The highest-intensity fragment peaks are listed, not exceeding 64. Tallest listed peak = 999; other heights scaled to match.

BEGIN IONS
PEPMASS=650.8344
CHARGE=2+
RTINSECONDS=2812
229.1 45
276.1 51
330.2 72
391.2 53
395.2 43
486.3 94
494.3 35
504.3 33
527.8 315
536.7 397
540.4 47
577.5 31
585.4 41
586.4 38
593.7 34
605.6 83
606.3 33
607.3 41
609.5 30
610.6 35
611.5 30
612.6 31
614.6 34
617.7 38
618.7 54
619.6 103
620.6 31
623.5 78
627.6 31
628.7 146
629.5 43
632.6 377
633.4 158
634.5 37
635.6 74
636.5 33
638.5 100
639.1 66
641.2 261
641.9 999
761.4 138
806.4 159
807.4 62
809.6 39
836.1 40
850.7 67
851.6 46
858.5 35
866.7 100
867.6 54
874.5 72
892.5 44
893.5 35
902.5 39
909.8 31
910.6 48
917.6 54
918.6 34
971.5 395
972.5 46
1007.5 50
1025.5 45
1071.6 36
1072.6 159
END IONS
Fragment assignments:
229.1 → b2
276.1 → y2
330.2 → b3
391.2 → y3
486.3 → y4-18 or y8^2
504.3 → y4
527.8 → y9-18^2
536.7 → y9^2
540.4 → b5
632.6 → y5
633.4 → y5+i
641.9 → parent-18^2
761.4 → y6
874.5 → y7
892.5 → b8-18
910.6 → b8
971.5 → y8
972.5 → y8+i
1007.5 → b9-18
1025.5 → b9
1072.6 → y9
Top hit: IDTPIEQIDEK 99%
Formula: C56H93N13O22
Calculated mass: 1299.6558 Da
Taxon: Clostridioides difficile
Residues whose order the peaks leave open: I1-D2, E10-K11

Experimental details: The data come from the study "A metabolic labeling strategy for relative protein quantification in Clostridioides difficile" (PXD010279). The sample was obtained from Clostridioides difficile 630. The sample: strain: 630Δerm; material: cells; extract: cytosolic protein fraction; medium: brain heart infusion (BHI) complex medium; time: early stationary phase; internal standard: 15N-labelled cells grown on 15N-CDCM. Protease: trypsin. Mass spectrometer LTQ Orbitrap Velos, fragmentation CID. Fragment m/z values are accurate only to about 0.5.